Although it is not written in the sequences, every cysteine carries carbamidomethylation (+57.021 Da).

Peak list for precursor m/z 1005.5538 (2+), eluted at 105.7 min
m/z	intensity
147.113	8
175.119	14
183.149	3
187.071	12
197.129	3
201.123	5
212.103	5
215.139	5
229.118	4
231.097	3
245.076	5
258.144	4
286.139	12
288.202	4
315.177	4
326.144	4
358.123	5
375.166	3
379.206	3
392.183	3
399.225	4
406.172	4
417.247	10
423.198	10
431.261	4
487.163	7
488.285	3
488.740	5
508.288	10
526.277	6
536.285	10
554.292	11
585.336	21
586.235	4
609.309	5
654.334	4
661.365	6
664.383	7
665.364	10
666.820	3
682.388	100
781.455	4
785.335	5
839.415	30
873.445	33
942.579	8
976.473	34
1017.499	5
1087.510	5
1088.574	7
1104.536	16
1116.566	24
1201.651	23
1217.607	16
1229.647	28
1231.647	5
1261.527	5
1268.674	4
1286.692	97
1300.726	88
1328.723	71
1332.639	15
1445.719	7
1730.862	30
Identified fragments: 147.113 [y_1], 431.261 [y_4], 488.285 [y_5], 585.336 [y_6], 682.388 [y_7], 781.455 [y_8], 392.183 [b_3], 661.365 [b_5], 873.445 [b_7], 1017.499 [b_9], 1116.566 [b_10], 1229.647 [b_11], 1328.723 [b_12], 665.364 [y_7-NH3], 1088.574 [a_10], 1201.651 [a_11], 1300.726 [a_12], 212.103 [PGG internal], 326.144 [PGGN internal], 423.198 [PPGGN internal], 536.285 [PPGGNL internal]
Peptide call: VYELRPDGSVIVPPGGNLK 0.99
Calculated mass: 2009.0946 Da
Matched intensity: 51%

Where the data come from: Sample species: Schistosoma mansoni. Sample details: material: male head; time: adult, 45 days after mouse infection; sex: male. The protein sample was treated with trypsin for digestion.